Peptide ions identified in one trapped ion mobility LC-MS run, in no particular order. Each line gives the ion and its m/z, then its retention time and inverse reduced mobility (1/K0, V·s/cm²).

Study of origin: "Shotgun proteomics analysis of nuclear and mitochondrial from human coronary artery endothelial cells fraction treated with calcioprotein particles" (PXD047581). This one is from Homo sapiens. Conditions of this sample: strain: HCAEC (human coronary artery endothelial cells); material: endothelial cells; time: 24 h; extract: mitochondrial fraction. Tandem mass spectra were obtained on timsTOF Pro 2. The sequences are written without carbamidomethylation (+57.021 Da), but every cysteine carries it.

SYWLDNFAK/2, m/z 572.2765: 35.0 min, 1/K0 0.880
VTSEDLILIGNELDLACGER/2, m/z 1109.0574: 48.9 min, 1/K0 1.220
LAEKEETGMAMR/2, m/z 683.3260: 10.5 min, 1/K0 0.963
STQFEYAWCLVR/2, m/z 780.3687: 41.3 min, 1/K0 1.024
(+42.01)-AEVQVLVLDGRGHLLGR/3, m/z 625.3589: 43.7 min, 1/K0 0.875
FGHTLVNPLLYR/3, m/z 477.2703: 31.4 min, 1/K0 0.841
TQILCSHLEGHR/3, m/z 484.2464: 10.8 min, 1/K0 0.758
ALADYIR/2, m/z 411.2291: 21.3 min, 1/K0 0.782
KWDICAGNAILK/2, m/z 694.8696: 28.1 min, 1/K0 0.978
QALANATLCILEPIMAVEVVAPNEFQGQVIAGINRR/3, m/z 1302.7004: 53.1 min, 1/K0 1.186
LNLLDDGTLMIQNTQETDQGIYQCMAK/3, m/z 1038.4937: 48.9 min, 1/K0 1.051
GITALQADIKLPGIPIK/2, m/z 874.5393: 44.8 min, 1/K0 1.151
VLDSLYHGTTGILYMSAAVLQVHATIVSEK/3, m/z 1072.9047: 51.1 min, 1/K0 1.275
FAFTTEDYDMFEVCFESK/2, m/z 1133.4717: 49.4 min, 1/K0 1.242
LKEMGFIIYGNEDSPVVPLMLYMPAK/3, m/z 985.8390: 51.8 min, 1/K0 1.043
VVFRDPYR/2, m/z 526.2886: 14.8 min, 1/K0 0.837
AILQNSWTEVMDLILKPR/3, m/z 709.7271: 52.5 min, 1/K0 0.957
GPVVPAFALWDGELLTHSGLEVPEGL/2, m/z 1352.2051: 53.9 min, 1/K0 1.365
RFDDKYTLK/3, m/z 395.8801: 10.9 min, 1/K0 0.720
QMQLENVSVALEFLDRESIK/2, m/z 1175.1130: 49.2 min, 1/K0 1.345
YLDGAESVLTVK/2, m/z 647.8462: 30.6 min, 1/K0 0.930
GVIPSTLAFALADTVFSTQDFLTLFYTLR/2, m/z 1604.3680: 54.7 min, 1/K0 1.518
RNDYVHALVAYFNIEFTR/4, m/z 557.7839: 48.9 min, 1/K0 0.855